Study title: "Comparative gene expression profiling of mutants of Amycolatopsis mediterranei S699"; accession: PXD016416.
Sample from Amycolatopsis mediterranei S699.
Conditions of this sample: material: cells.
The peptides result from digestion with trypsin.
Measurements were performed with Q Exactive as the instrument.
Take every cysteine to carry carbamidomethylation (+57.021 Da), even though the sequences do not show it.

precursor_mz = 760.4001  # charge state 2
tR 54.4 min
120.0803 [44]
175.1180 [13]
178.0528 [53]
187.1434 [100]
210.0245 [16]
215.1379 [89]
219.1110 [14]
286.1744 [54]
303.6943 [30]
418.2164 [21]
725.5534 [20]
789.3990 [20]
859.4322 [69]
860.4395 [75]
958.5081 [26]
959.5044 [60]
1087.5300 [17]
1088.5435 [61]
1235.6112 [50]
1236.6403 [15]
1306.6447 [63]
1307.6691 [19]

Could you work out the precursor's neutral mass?
1518.786 Da. Working: subtract the proton mass 1.00728 from the m/z, then multiply by 2.

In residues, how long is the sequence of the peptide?
13 residues long.

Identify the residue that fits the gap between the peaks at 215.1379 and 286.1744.
A residue mass of 71.0371, that of alanine (A), matches the observed gap of 71.0365.

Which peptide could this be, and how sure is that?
{"TLAFEVAEQLGWR": 0.99}

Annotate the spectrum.
120.0803 (immonium F), 175.1180 (y1), 187.1434 (a2), 215.1379 (b2), 219.1110 (AF internal), 286.1744 (b3), 418.2164 (y3), 859.4322 (y7), 860.4395 (y7 isotope), 958.5081 (y8)

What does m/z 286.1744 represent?
For m/z 286.1744, the assignment is b3: the first 3 residues (TLA), charge 1+.

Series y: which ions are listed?
y1, y3, y7 and y8.